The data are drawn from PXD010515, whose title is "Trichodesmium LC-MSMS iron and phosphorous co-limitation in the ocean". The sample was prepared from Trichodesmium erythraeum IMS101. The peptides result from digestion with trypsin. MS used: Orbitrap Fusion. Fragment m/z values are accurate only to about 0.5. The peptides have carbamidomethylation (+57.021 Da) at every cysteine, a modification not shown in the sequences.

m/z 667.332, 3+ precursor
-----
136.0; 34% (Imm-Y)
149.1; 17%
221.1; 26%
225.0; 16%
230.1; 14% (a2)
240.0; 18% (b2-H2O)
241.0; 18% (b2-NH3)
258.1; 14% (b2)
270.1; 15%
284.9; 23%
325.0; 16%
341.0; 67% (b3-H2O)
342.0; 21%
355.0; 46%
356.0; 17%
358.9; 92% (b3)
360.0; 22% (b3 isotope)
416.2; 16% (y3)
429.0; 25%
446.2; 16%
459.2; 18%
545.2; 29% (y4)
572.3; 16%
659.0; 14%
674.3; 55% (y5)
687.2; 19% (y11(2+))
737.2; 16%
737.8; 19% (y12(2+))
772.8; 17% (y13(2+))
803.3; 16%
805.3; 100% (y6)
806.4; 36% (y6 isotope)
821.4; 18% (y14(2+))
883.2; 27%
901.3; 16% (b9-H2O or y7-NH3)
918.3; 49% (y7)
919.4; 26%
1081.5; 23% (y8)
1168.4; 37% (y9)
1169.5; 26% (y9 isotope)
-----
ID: QETPATGFSYLMEELRK
Match probability: 99%
Close rivals: n/a
PTMs: none
Calculated monoisotopic mass: 1998.9721 Da
Intensity explained: 67%
Source protein: Histidine--tRNA ligase (hisS, Q118Q2)
Species: Trichodesmium erythraeum
Neutral mass: 1998.974 Da
Residues the ladder does not order: Q1-E2, G7-F8, L15-K17